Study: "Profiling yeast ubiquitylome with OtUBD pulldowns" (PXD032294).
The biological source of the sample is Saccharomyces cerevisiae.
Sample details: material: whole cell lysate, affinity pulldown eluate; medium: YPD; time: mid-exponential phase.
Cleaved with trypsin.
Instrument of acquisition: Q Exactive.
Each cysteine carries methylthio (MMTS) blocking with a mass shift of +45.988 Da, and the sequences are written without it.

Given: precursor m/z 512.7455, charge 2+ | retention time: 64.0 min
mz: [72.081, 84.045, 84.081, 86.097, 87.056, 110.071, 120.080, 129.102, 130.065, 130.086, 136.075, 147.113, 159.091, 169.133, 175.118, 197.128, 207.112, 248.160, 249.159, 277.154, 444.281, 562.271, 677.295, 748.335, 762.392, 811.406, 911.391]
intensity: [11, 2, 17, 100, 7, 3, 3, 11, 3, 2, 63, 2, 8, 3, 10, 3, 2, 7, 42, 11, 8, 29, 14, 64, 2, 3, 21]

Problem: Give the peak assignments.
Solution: y1 +R at 175.12 | y4 +SNW at 562.27 | y5 +D at 677.30 | y6 +A at 748.34 | y7 +Y at 911.39 | b2 +IY at 277.15 | a2 at 249.16 | imm L/I at 86.10 | imm N at 87.06 | imm Y at 136.08 | imm W at 159.09

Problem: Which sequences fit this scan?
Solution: IYADSNWR, 99%

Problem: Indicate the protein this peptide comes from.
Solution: Pre-rRNA-processing protein RIX1 (RIX1, P38883), residues 237 to 244.

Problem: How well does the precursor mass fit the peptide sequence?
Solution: theoretical_mz=512.7460; error=-0.9 ppm.